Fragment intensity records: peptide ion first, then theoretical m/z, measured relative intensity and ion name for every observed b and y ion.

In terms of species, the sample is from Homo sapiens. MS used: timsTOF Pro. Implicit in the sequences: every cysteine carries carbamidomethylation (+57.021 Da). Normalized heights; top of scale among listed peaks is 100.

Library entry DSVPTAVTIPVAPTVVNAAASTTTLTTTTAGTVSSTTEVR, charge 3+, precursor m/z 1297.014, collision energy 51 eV
274.187 37 "y2"
500.235 39 "b5"
504.278 11 "y4"
571.272 58 "b6"
605.325 51 "y5"
670.341 48 "b7"
692.357 58 "y6"
771.388 58 "b8"
779.389 48 "y7"
878.458 56 "y8"
884.472 100 "b9"
979.505 45 "y9"
1036.527 25 "y10"
1080.594 51 "b11"
1107.564 41 "y11"
1151.631 28 "b12"
1369.706 42 "y28++"
1410.707 28 "y14"
1503.286 12 "y31++"

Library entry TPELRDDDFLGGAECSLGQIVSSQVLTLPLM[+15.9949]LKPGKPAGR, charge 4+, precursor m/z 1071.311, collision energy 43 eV
341.703 58 "y7++"
441.234 52 "b4"
545.246 57 "b9++"
597.336 23 "b5"
601.788 68 "b10++"
640.879 59 "y12++"
658.810 49 "b12++"
682.399 34 "y7"
694.328 24 "b13++"
697.421 53 "y13++"
747.945 23 "y14++"
758.849 67 "b14++"
804.487 62 "y15++"
827.389 10 "b7"
854.021 100 "y16++"
882.381 31 "b16++"
938.923 63 "b17++"
942.416 75 "b8"
961.566 87 "y18++"
967.433 78 "b18++"
1005.082 72 "y19++"
1031.463 12 "b19++"
1054.617 46 "y20++"
1088.005 78 "b20++"
1089.485 28 "b9"
1111.159 46 "y21++"
1137.539 36 "b21++"
1175.188 52 "y22++"
1202.569 77 "b10"
1203.699 53 "y23++"
1259.590 10 "b11"
1260.241 50 "y24++"
1280.751 9 "y12"
1303.757 23 "y25++"
1316.612 10 "b12"
1338.135 43 "b25++"
1383.772 10 "y26++"
1387.649 39 "b13"
1448.293 47 "y27++"
1483.812 9 "y28++"
1516.691 38 "b14"

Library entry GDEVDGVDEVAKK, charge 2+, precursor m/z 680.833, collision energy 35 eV
275.208 21 "y2"
302.098 100 "b3"
401.167 55 "b4"
445.313 62 "y4"
516.194 11 "b5"
672.284 11 "b7"
689.383 38 "y6"
788.451 47 "y7"
845.473 64 "y8"
960.500 96 "y9"
1059.568 46 "y10"

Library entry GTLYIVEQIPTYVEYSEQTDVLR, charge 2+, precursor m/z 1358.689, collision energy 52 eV
288.203 61 "y2"
435.224 57 "b4"
502.298 50 "y4"
548.308 50 "b5"
603.346 41 "y5"
647.376 100 "b6"
731.405 81 "y6"
776.419 78 "b7"
860.447 50 "y7"
904.477 36 "b8"
947.479 32 "y8"
1017.562 59 "b9"
1110.543 14 "y9"
1215.662 26 "b11"
1338.654 38 "y11"
1378.725 11 "b12"

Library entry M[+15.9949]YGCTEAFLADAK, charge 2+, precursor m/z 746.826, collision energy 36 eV
311.106 94 "b2"
333.177 52 "y3"
368.127 63 "b3"
404.214 58 "y4"
517.298 33 "y5"
528.158 53 "b4"
629.206 11 "b5"
664.366 60 "y6"
735.404 100 "y7"
758.248 59 "b6"
829.286 29 "b7"
864.446 45 "y8"
965.494 50 "y9"
1089.438 10 "b9"
1125.525 10 "y10"
1182.546 37 "y11"

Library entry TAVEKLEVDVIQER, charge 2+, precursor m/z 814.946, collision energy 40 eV
272.160 80 "b3"
401.203 89 "b4"
432.220 57 "y3"
529.298 32 "b5"
545.304 74 "y4"
642.382 86 "b6"
644.373 42 "y5"
759.400 44 "y6"
771.425 58 "b7"
858.468 27 "y7"
870.493 77 "b8"
985.520 29 "b9"
987.511 100 "y8"
1084.589 40 "b10"
1100.595 73 "y9"
1197.672 37 "b11"
1228.690 31 "y10"
1357.732 14 "y11"
1456.801 28 "y12"

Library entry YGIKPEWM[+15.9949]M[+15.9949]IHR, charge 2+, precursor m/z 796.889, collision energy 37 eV
221.092 93 "b2"
312.178 11 "y2"
334.176 79 "b3"
425.262 11 "y3"
462.271 100 "b4"
559.324 45 "b5"
688.366 30 "b6"
874.446 40 "b7"
905.412 85 "y6"
1034.455 47 "y7"
1131.507 72 "y8"
1259.602 41 "y9"

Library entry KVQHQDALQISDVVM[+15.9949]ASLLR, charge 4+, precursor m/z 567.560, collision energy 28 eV
288.203 36 "y2"
368.690 33 "b6++"
401.287 40 "y3"
403.234 36 "y7++"
404.209 100 "b7++"
460.751 43 "b8++"
488.319 24 "y4"
493.288 7 "b4"
524.780 63 "b9++"
559.356 73 "y5"
581.322 48 "b10++"
621.347 31 "b5"
624.838 32 "b11++"
674.369 25 "y12++"
682.352 59 "b12++"
706.392 59 "y6"
731.886 40 "b13++"
736.374 26 "b6"
781.420 36 "b14++"
805.460 52 "y7"
807.411 47 "b7"
854.938 34 "b15++"
920.495 15 "b8"
1019.555 16 "y9"
1048.553 31 "b9"

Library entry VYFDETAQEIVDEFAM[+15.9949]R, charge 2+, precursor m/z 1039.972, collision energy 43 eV
263.139 30 "b2"
322.154 55 "y2"
393.191 47 "y3"
410.207 5 "b3"
525.234 28 "b4"
540.260 50 "y4"
654.277 36 "b5"
669.302 26 "y5"
755.325 44 "b6"
784.329 100 "y6"
826.362 20 "b7"
883.398 40 "y7"
954.420 13 "b8"
996.482 22 "y8"
1083.463 32 "b9"
1125.525 13 "y9"
1196.547 21 "b10"
1253.583 20 "y10"
1295.615 5 "b11"
1324.620 35 "y11"
1425.668 18 "y12"
1539.685 13 "b13"

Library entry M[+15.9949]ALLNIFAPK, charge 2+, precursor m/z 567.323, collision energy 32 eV
219.080 26 "b2"
244.166 24 "y2"
315.203 54 "y3"
332.164 100 "b3"
462.271 41 "y4"
559.291 15 "b5"
575.355 18 "y5"
672.375 28 "b6"
689.398 25 "y6"
802.482 39 "y7"
819.443 18 "b7"
915.566 32 "y8"
986.603 8 "y9"